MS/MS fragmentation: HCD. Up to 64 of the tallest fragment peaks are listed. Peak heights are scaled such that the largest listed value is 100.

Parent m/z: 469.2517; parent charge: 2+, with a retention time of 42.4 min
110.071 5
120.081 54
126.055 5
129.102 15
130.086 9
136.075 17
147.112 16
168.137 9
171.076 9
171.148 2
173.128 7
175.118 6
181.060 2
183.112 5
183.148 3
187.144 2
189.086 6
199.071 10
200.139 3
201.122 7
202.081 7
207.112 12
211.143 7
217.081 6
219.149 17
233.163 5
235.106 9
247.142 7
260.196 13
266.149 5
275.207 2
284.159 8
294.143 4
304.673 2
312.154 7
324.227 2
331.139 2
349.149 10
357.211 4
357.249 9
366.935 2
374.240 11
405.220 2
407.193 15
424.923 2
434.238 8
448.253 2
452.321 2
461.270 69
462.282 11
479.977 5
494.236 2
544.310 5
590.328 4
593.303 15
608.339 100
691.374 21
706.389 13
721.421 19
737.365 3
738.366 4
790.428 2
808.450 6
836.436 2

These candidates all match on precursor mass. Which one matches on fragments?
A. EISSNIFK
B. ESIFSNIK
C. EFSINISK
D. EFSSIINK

B.

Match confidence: 99%
Assignments: 147.112 = y1; 260.196 = y2; 374.240 = y3; 461.270 = y4; 608.339 = y5; 304.673 = y5++; 721.421 = y6; 808.450 = y7; 217.081 = b2; 129.102 = y1-H2O; 130.086 = y1-NH3; 357.211 = y3-NH3; 590.328 = y5-H2O; 199.071 = b2-H2O; 312.154 = b3-H2O; 189.086 = a2; 173.128 = int. SI-CO; 183.112 = int. SI-H2O; 201.122 = int. SI; 202.081 = int. SN; 207.112 = int. FS-CO; 235.106 = int. FS; 331.139 = int. FSN-H2O; 349.149 = int. FSN; 120.081 = immonium F